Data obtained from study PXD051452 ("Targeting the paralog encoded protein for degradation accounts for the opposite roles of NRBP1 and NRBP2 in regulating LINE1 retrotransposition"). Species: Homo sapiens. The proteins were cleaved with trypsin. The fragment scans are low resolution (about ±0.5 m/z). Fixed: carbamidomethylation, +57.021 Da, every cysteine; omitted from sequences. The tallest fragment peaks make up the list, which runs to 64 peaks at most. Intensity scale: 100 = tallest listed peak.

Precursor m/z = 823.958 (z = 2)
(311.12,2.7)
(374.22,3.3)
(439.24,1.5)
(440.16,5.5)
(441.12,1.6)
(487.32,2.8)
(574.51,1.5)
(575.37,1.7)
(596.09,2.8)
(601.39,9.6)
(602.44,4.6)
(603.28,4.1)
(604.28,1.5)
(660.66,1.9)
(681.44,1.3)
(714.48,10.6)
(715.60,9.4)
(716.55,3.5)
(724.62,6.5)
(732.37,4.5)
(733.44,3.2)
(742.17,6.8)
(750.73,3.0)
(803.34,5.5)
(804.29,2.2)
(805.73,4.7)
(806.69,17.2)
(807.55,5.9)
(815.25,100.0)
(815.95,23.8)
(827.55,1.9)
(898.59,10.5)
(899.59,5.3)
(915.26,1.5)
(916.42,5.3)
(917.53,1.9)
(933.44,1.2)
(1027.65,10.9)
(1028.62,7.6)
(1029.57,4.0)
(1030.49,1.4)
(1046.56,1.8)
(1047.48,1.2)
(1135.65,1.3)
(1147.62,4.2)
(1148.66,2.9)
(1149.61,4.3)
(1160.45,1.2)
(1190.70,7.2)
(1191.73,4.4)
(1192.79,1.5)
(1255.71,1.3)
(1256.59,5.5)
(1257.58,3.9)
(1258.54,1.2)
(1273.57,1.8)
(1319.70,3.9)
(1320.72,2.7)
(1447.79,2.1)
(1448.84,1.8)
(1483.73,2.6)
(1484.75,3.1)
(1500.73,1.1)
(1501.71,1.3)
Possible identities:
* QAQEYEALLNIKVK, probability 0.99
Modifications: none
Species: Homo sapiens
Interpreted peaks:
- b3-17, 311.12
- y3, 374.22
- b4-17, 440.16
- b4-17 isotope, 441.12
- y4, 487.32
- y10^2, 596.09
- y5, 601.39
- y5 isotope, 602.44
- y6, 714.48
- y12^2, 724.62
- b6-17, 732.37
- b7-17, 803.34
- b7-17 isotope, 804.29
- prec-18^2, 815.25
- y8, 898.59
- y8 isotope, 899.59
- b8-17, 916.42
- b8-17 isotope, 917.53
- b8, 933.44
- y9, 1027.65
- y10, 1190.70
- y10 isotope, 1191.73
- b11-17, 1256.59
- b11-17 isotope, 1257.58
- y11, 1319.70
- y11 isotope, 1320.72
- y12, 1447.79
- y12 isotope, 1448.84
- b13-17, 1483.73